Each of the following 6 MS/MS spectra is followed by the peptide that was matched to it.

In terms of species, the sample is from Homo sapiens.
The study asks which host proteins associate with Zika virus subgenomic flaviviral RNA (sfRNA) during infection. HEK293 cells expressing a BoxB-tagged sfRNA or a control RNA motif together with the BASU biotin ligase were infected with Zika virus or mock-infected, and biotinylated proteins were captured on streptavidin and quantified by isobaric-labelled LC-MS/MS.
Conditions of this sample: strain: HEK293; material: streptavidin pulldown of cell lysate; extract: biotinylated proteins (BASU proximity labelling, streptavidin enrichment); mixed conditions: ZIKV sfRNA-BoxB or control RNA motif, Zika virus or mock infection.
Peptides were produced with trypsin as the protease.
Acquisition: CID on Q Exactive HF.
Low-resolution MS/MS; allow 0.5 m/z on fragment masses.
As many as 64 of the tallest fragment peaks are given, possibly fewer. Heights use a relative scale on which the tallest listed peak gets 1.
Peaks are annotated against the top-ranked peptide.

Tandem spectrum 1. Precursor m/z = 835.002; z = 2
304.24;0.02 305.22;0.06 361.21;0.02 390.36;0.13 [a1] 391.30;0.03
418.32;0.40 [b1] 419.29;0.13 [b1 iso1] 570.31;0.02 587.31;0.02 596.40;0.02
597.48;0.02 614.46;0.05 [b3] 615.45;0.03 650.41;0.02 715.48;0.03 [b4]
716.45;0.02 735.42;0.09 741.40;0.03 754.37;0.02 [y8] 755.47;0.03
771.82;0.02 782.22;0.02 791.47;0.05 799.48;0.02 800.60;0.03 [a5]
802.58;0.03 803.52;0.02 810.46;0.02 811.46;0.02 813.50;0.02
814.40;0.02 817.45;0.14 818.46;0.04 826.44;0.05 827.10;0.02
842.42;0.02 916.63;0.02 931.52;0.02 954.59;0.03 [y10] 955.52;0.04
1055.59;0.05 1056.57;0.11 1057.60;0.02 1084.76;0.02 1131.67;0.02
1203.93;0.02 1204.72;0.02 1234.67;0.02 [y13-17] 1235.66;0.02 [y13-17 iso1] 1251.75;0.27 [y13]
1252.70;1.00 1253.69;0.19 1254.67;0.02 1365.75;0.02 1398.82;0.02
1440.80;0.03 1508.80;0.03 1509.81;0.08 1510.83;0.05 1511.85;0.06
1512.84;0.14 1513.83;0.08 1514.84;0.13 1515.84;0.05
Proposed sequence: [TMTpro]-LPVTLSSAGPVAPR (90%)
Molecular formula: C69[13C]7H130N18[15N]2O21 | Theoretical neutral mass: 1667.9895 Da | Matched intensity: 26% | Neutral mass: 1667.989 Da

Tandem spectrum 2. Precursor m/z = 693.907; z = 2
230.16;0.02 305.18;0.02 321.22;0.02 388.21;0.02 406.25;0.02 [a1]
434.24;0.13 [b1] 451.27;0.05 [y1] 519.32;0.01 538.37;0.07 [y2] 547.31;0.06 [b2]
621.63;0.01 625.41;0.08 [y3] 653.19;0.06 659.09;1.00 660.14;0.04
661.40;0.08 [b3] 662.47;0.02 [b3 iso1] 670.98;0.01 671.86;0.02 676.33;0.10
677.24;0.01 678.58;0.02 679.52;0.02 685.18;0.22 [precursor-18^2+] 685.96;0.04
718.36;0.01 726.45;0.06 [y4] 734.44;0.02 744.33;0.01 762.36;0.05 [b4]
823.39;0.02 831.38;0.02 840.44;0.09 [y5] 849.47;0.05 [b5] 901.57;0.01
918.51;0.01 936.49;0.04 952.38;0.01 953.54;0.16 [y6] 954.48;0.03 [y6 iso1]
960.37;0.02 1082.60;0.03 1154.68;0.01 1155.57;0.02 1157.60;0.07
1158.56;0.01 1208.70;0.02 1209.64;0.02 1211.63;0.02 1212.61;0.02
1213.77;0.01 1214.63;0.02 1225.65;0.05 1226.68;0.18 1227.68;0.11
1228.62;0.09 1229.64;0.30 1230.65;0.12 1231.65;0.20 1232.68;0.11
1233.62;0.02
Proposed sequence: [TMTpro]-ELNTSSK[TMTpro] (99%)
Molecular formula: C47[13C]14H105N11[15N]4O20 | Theoretical neutral mass: 1385.8011 Da | Matched intensity: 28% | Neutral mass: 1385.799 Da

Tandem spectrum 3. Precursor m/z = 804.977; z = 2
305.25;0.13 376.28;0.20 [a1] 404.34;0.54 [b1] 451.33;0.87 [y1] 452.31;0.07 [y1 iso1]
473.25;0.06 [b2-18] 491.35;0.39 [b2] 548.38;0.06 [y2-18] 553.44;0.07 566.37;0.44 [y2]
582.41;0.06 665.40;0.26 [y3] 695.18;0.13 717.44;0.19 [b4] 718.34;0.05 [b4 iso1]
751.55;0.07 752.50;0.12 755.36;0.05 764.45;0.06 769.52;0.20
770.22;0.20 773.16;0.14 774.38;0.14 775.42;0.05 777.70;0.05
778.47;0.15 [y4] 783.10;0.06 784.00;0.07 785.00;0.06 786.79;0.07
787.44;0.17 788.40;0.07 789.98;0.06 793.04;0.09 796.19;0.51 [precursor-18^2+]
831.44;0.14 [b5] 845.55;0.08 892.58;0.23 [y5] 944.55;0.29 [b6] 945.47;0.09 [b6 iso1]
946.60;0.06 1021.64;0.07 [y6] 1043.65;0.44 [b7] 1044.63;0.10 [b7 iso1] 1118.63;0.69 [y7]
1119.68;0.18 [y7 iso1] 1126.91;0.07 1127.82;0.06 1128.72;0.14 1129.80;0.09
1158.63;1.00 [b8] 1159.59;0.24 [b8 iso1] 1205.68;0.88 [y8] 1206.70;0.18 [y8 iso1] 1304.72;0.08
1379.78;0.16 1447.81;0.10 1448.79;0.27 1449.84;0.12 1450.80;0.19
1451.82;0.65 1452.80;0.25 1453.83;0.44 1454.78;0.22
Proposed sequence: [TMTpro]-VSPENLVDK[TMTpro] (99%)
Molecular formula: C59[13C]14H123N13[15N]4O22 | Theoretical neutral mass: 1607.9380 Da | Matched intensity: 62% | Neutral mass: 1607.939 Da

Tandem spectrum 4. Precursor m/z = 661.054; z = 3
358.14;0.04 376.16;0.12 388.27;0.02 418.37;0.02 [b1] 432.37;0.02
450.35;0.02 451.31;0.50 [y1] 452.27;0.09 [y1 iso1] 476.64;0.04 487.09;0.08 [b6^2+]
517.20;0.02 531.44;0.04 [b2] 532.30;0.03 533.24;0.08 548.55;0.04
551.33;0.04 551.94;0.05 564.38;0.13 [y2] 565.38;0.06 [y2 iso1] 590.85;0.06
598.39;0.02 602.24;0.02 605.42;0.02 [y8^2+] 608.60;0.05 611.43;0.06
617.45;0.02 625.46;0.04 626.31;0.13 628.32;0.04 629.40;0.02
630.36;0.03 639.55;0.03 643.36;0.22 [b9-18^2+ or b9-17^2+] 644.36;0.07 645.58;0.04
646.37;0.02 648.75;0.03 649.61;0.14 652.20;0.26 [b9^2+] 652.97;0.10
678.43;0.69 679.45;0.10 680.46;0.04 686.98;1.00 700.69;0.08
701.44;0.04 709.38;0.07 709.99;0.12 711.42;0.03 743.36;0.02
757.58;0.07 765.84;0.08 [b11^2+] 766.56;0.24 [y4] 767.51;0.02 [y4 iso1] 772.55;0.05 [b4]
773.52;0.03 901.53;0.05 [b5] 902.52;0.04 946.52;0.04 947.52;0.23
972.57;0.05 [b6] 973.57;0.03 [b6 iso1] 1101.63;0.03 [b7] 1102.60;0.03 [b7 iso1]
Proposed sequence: [TMTpro]-LIQIEAENSDLK[TMTpro] (99%)
Molecular formula: C75[13C]14H151N17[15N]4O28 | Theoretical neutral mass: 1980.1389 Da | Matched intensity: 33% | Neutral mass: 1980.140 Da

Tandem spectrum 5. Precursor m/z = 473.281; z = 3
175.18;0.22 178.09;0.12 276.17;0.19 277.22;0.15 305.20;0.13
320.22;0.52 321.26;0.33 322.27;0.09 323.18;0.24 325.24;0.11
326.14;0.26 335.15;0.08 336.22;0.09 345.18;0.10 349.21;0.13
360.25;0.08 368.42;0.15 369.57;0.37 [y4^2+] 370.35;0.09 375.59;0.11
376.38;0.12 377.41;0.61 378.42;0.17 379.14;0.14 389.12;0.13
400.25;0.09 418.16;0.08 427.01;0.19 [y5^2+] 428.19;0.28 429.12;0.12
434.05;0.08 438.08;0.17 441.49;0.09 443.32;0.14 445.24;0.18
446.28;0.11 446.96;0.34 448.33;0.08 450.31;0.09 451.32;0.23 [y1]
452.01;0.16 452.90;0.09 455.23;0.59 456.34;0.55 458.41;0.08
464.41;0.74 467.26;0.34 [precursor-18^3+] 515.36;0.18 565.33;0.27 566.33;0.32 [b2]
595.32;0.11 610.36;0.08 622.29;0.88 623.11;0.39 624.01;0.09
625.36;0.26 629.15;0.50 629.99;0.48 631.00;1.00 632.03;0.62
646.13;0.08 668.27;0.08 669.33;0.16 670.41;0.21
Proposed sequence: [TMTpro]-FNNSSLK[TMTpro] (90%)
Molecular formula: C51[13C]14H106N12[15N]4O18 | Theoretical neutral mass: 1416.8222 Da | Matched intensity: 10% | Neutral mass: 1416.821 Da

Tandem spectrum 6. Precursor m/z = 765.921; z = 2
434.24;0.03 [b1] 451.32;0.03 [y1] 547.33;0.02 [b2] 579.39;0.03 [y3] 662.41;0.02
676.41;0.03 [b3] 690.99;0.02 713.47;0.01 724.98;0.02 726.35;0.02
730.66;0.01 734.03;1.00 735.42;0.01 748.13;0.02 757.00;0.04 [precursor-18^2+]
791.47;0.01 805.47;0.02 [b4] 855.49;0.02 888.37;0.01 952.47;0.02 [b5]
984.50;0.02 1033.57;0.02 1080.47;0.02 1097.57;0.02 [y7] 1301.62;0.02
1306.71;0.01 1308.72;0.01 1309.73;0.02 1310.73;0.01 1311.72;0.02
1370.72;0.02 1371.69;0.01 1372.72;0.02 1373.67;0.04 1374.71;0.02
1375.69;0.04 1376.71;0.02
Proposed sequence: [TMTpro]-ELEEM[Oxidation]GAK[TMTpro] (90%)
Molecular formula: C53[13C]14H113N11[15N]4O22S | Theoretical neutral mass: 1529.8256 Da | Matched intensity: 14% | Neutral mass: 1529.827 Da